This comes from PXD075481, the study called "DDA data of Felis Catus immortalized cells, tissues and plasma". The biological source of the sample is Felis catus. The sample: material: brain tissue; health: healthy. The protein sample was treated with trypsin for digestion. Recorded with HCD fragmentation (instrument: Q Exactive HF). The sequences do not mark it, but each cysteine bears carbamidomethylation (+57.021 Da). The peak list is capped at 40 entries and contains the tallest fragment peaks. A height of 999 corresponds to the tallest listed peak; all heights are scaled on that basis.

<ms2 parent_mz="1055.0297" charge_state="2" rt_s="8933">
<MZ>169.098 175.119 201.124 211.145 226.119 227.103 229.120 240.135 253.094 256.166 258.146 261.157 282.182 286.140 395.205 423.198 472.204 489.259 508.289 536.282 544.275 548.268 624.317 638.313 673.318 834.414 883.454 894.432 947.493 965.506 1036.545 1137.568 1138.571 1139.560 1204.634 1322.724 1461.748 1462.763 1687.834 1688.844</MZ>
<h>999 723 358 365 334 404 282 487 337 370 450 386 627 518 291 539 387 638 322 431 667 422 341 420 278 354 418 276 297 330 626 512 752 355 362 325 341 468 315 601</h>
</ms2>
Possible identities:
* DGLADILDVLNSPLEGPDQK | high
Molecular formula: C91H149N23O34 | Precursor mass error: -8.9 ppm | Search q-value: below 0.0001 | Source protein: Acyl-CoA thioesterase 2 (LOC101092274, A0ABI8A1C5) | Residues: 325-344 | Protein's organism: Felis catus | Measured neutral mass: 2108.045 Da | Residues the ladder does not order: D1-L3, A4-D5, I6-S12, P13-L14, G16-K20
Peak assignments: 544.28: y5, 286.14: b3, 258.15: a3, 883.45: y8, 472.20: b5, 673.32: y6